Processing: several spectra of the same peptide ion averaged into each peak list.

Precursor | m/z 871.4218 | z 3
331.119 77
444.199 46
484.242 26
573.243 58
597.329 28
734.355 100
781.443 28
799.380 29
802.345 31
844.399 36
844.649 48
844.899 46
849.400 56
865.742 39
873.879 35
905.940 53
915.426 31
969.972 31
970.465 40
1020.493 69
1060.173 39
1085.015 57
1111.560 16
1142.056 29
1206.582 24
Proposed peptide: SNELETQITEPVC[Carbamidomethyl]DSQAILAHEK
How sure: 0.99
PTMs: carbamidomethylation on C13 | Calculated mass: 2611.2436 Da | Order taken from the database: S1-E3, T9-E10, P11-C13, D14-Q16, A17-I18, A20-K23
Fragment annotation:
331.119 77 b3
444.199 46 b4
484.242 26 y4
573.243 58 b5
597.329 28 y5
734.355 100 y13²⁺
781.443 28 y7
799.380 29 none
802.345 31 b7
844.399 36 none
844.649 48 none
844.899 46 none
849.400 56 y15²⁺
865.742 39 precursor-NH3³⁺
873.879 35 none
905.940 53 y16²⁺
915.426 31 b8
969.972 31 y17²⁺
970.465 40 y17²⁺ isotope
1020.493 69 y18²⁺
1060.173 39 none
1085.015 57 y19²⁺
1111.560 16 y10
1142.056 29 none
1206.582 24 none

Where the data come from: Taxonomy: Zea mays. Spectra were acquired by CID fragmentation.